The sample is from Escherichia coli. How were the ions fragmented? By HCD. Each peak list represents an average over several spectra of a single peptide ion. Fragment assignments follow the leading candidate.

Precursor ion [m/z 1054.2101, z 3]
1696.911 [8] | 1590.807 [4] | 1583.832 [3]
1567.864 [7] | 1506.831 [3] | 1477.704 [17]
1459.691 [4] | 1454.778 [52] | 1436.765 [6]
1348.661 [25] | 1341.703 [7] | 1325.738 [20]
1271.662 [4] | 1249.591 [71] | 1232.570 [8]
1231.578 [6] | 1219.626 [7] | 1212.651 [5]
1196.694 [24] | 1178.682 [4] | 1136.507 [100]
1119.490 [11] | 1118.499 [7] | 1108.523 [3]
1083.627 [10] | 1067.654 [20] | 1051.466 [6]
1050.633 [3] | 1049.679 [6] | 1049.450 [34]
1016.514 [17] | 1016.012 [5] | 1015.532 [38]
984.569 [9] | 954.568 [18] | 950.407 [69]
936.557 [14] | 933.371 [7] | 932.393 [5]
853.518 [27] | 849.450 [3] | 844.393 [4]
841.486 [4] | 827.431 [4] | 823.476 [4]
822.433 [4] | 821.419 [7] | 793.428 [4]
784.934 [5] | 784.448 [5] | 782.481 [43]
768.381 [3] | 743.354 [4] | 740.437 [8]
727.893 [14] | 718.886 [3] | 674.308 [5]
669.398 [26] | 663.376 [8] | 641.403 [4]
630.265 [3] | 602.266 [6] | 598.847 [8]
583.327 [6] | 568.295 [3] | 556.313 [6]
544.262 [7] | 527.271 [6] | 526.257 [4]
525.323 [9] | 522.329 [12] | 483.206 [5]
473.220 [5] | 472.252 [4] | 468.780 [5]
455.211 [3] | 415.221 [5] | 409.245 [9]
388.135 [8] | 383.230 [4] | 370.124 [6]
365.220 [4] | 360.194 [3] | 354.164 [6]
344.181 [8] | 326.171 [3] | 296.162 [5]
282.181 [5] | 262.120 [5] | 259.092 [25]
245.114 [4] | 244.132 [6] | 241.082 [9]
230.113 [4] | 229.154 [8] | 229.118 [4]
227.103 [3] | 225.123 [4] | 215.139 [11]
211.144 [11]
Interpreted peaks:
211.144,b(2)
409.245,b(4)
522.329,b(5)
669.398,b(6)
782.481,b(7)
853.518,b(8)
954.568,b(9)
1067.654,b(10)
1196.694,b(11)
1325.738,b(12)
1454.778,b(13)
1567.864,b(14)
1696.911,b(15)
1049.450,y(9)-NH3
936.557,b(9)-H2O
1178.682,b(11)-H2O
1436.765,b(13)-H2O
641.403,a(6)
326.171,int(TLE-H2O)
344.181,int(TLE)
370.124,int(EEE-H2O)
388.135,int(EEE)
415.221,int(ATLE)
473.220,int(TLEE)
Match: PLPTLFIATLEEELEVISVC(cam)NLSGEVC(cam)K - 35%; or LPPTLFIATLEEELEVISVC(cam)NLSGEVC(cam)K - 35%